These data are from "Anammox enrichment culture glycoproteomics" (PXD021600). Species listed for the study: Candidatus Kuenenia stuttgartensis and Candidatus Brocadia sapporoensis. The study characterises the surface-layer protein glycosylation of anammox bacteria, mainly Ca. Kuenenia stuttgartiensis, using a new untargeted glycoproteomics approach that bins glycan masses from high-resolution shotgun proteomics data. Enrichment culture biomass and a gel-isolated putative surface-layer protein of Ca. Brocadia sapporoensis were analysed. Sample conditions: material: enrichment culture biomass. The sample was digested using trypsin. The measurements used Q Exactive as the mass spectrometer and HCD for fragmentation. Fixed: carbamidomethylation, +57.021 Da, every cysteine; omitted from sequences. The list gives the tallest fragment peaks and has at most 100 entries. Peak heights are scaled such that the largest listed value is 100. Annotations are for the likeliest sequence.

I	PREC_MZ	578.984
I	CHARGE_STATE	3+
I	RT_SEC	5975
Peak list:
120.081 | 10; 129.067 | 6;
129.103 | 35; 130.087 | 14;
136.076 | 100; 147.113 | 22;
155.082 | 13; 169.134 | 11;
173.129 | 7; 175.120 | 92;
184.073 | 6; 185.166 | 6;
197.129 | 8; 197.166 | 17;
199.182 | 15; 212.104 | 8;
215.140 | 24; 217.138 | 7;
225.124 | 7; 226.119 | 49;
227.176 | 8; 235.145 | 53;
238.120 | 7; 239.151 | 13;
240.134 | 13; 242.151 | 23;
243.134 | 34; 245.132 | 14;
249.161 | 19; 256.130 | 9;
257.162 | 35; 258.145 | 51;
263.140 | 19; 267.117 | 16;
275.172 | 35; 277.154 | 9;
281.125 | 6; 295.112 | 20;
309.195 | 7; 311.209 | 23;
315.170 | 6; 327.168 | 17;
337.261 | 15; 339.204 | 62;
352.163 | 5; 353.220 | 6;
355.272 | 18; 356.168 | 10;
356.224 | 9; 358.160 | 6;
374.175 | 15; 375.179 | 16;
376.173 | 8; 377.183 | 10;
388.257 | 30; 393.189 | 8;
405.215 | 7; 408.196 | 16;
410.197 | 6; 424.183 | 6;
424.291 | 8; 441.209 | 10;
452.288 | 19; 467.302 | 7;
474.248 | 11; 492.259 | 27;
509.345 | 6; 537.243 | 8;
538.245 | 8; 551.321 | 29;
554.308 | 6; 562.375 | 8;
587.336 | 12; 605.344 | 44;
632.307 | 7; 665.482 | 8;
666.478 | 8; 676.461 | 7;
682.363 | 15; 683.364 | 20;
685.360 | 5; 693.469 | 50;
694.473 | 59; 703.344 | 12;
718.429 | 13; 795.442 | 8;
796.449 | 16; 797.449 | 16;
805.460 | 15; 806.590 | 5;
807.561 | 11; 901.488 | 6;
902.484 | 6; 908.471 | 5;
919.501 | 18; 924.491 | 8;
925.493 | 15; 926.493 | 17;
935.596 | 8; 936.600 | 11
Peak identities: 136.076 (imm(Y)); 175.120 (y1); 235.145 (a2); 605.344 (y4); 492.259 (y3); 263.140 (b2); 919.501 (y7); 327.168 (internal PSAA); 375.179 (y2-H2O); 805.460 (y6); 245.132 (b2-H2O); 718.429 (y5); 587.336 (y4-H2O); 703.344 (b7); 474.248 (y3-H2O); 377.183 (b3); 256.130 (internal PSA); 393.189 (y2); 238.120 (y3-NH3^2); 632.307 (b6); 902.484 (y7-NH3); 901.488 (y7-H2O); 315.170 (internal INS)
Top candidate: YVNPSAAINSLLVW(diox)R
How sure: 90%
Runners-up: none found
Modifications: dioxidation on W14; Chemical formula: C79H123N21O23; Cleavages seen: 11 of 14; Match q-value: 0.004; Species: Kuenenia stuttgartiensis; Measured neutral mass: 1733.930 Da